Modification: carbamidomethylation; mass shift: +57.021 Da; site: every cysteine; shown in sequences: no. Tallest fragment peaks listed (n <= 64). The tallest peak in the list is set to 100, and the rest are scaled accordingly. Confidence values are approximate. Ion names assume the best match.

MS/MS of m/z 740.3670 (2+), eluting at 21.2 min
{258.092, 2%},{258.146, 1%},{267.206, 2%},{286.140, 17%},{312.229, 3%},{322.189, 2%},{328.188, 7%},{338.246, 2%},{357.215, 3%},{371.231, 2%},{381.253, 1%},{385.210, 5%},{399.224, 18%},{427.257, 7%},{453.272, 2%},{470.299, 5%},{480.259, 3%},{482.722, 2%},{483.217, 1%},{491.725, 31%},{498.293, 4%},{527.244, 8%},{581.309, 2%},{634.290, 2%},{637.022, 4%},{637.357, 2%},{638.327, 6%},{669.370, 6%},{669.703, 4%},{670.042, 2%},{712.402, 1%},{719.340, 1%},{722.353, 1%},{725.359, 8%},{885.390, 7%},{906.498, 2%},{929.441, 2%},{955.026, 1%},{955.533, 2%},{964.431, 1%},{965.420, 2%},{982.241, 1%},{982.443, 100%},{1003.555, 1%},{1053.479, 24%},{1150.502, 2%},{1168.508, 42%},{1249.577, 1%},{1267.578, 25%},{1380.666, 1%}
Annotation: {"322.189": "y2 +FR", "480.259": "y4 +GT", "581.309": "y5 +T", "638.327": "y6 +G", "725.359": "y7 +S", "885.390": "y8 +C", "982.443": "y9 +P", "491.725": "y9^2", "1053.479": "y10 +A", "527.244": "y10^2", "1168.508": "y11 +D", "1267.578": "y12 +V", "634.290": "y12^2", "1380.666": "y13 +L", "312.229": "b3 +VLV", "427.257": "b4 +D", "498.293": "b5 +A", "964.431": "y9-H2O", "965.420": "y9-NH3", "482.722": "y9-H2O^2", "1150.502": "y11-H2O", "470.299": "a5", "258.092": "PC internal", "286.140": "VDA internal", "328.188": "LVD internal", "399.224": "LVDA internal"}
Sequence: VLVDAPCSGTGTFR (prob. 99%)
PTMs: only the fixed ones
Mass error: +0.5 ppm
Bonds covered: 11 of 13
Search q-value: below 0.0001
From protein: Methyltransferase, RsmB/NOP family (MXAN_2578, Q1D976)
Location: 351-364
Precursor neutral mass: 1478.719 Da

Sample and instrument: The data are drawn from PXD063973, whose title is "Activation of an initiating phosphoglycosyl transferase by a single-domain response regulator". Species: Myxococcus xanthus DK 1622. Protease: trypsin. Which instrument and fragmentation? Orbitrap Exploris 480 and HCD.